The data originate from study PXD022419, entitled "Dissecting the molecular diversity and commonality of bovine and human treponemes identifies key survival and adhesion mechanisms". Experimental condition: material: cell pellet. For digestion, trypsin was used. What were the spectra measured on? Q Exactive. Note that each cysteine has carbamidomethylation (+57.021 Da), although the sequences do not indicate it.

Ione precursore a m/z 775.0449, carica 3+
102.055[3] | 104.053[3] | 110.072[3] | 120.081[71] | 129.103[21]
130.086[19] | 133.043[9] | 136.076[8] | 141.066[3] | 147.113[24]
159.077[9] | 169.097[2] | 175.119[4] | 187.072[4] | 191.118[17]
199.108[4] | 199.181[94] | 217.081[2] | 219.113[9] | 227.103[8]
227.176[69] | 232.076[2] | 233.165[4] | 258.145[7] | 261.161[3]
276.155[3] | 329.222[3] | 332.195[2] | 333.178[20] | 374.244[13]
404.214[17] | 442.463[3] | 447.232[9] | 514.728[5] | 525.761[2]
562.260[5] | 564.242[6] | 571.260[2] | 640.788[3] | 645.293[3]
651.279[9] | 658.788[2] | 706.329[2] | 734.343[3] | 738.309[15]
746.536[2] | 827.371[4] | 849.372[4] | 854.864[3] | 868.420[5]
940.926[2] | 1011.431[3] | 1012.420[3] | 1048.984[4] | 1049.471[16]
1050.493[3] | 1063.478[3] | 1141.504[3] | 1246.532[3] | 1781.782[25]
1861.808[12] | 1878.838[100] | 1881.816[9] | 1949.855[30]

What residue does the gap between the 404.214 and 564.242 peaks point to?
The peaks are 160.028 apart, matching cysteine (C) with carbamidomethylation with residue mass 160.031.

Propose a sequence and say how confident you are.
1. LLFAPEQDRIECLSSCAGEK: 0.99

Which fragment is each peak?
102.055 -> imm. E, 120.081 -> imm. F, 129.103 -> y1-H2O, 130.086 -> y1-NH3, 133.043 -> imm. C(cam), 147.113 -> y1, 159.077 -> int(GE-CO), 169.097 -> int(AP), 187.072 -> int(GE), 191.118 -> int(FA-CO), 199.108 -> int(PE-CO), 199.181 -> a2, 219.113 -> int(FA), 227.103 -> int(PE), 227.176 -> b2, 232.076 -> int(CA), 233.165 -> int(LF-CO), 258.145 -> y2-H2O, 261.161 -> int(LF), 276.155 -> y2, 332.195 -> int(LFA), 333.178 -> y3, 374.244 -> b3, 404.214 -> y4, 564.242 -> y5, 651.279 -> y6, 738.309 -> y7, 1011.431 -> y9, 1781.782 -> y15, 1861.808 -> y16-NH3, 1878.838 -> y16

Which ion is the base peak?
m/z 1878.838 is due to y16, that is, the last 16 residues (PEQDRIECLSSCAGEK), charge 1+.

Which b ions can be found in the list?
b2 and b3.

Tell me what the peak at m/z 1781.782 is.
m/z 1781.782 is due to y15, that is, the last 15 residues (EQDRIECLSSCAGEK), charge 1+.

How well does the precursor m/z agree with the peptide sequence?
The expected m/z is 775.0401, making the error +6.2 ppm.